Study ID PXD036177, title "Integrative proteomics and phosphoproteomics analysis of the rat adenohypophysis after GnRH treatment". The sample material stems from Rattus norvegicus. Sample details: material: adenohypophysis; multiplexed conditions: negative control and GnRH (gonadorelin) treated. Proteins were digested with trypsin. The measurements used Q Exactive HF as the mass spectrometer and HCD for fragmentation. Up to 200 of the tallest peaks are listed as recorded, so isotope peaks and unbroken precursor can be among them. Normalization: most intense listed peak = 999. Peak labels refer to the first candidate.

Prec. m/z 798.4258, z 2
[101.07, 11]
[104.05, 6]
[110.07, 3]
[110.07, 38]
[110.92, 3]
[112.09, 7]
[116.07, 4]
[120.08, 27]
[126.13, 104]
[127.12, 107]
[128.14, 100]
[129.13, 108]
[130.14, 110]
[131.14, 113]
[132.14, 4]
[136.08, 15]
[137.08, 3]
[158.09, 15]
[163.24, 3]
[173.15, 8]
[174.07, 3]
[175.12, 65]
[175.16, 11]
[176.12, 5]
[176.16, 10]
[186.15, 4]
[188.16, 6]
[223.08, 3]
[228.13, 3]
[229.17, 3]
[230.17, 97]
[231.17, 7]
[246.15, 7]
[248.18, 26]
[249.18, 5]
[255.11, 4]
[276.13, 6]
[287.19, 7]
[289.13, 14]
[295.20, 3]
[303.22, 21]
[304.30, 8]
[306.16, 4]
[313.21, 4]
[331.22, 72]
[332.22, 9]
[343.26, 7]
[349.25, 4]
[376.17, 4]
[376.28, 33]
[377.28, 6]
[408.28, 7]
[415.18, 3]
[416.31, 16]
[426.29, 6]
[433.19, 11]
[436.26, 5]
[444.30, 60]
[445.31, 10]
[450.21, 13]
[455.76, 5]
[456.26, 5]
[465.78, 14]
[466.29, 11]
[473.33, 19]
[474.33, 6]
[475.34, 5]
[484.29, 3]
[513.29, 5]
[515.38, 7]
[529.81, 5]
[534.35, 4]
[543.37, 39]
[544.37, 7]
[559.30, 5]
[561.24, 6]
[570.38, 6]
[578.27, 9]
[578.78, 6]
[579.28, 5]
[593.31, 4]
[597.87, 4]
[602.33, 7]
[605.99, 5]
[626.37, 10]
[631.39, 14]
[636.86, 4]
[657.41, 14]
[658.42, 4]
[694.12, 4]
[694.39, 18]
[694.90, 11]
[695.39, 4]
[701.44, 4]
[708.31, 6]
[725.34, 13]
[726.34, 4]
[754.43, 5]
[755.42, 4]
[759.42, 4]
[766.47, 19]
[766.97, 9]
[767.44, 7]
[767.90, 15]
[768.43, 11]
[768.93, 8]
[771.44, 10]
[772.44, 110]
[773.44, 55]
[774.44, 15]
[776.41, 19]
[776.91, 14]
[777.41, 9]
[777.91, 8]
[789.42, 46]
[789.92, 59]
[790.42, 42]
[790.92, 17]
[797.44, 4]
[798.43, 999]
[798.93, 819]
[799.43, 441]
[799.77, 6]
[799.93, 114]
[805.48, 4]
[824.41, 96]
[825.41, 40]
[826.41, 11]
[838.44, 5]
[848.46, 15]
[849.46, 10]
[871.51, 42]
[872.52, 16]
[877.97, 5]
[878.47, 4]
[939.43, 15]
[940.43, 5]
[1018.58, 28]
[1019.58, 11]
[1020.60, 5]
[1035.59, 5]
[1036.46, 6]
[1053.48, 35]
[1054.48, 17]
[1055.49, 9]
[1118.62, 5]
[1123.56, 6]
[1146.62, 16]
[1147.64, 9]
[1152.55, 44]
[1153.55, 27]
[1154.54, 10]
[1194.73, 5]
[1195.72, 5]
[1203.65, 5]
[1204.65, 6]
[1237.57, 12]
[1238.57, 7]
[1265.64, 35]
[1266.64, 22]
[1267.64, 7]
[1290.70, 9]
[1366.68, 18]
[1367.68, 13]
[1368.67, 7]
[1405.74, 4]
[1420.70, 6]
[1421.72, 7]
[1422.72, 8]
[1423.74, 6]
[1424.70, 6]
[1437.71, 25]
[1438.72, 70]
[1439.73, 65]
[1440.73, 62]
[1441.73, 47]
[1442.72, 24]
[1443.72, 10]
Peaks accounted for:
- immonium Q, 101.07
- immonium M, 104.05
- immonium R-NH3, 112.09
- immonium F, 120.08
- reporter, 126.13
- reporter, 127.12
- reporter, 128.14
- reporter, 129.13
- reporter, 130.14
- reporter, 131.14
- reporter isotope, 132.14
- y1-NH3, 158.09
- y1, 175.12
- y1 isotope, 176.12
- whole tag, 230.17
- whole tag isotope, 231.17
- int(FQ), 276.13
- y2-NH3, 289.13
- a1, 303.22
- y2, 306.16
- b1, 331.22
- b1 isotope, 332.22
- y3-NH3, 376.17
- a2, 416.31
- b2-H2O, 426.29
- y4-NH3, 433.19
- b2, 444.30
- b2 isotope, 445.31
- y4, 450.21
- a3, 515.38
- b3, 543.37
- b3 isotope, 544.37
- y5-NH3, 561.24
- y5, 578.27
- b4, 657.41
- b4 isotope, 658.42
- y6-NH3, 708.31
- y6, 725.34
- y6 isotope, 726.34
- b5-H2O, 754.43
- b5-NH3, 755.42
- b5, 772.44
- b5 isotope, 773.44
- b5 2nd isotope, 774.44
- precursor-H2O++, 789.42
- precursor-NH3++, 789.92
- precursor-NH3++ isotope, 790.42
- precursor-NH3++ 2nd isotope, 790.92
- precursor++, 798.43
- precursor++ isotope, 798.93
- precursor++ 2nd isotope, 799.43
- precursor++ 3rd isotope, 799.93
- y7, 824.41
- y7 isotope, 825.41
- y7 2nd isotope, 826.41
- b6, 871.51
- b6 isotope, 872.52
- y8, 939.43
- y8 isotope, 940.43
- b7, 1018.58
- b7 isotope, 1019.58
- y9-NH3, 1036.46
- y9, 1053.48
- y9 isotope, 1054.48
- y9 2nd isotope, 1055.49
- b8, 1146.62
- b8 isotope, 1147.64
- y10, 1152.55
- y10 isotope, 1153.55
- b9, 1203.65
- b9 isotope, 1204.65
- y11, 1265.64
- y11 isotope, 1266.64
- y11 2nd isotope, 1267.64
- b10, 1290.70
- b11, 1421.72
- b11 isotope, 1422.72
Likeliest peptide: [TMT6plex]-TIVNDVFQGSMR (99%)
Calculated monoisotopic mass: 1594.8340 Da
Error: +1.9 ppm
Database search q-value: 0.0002
Taxon: Rattus norvegicus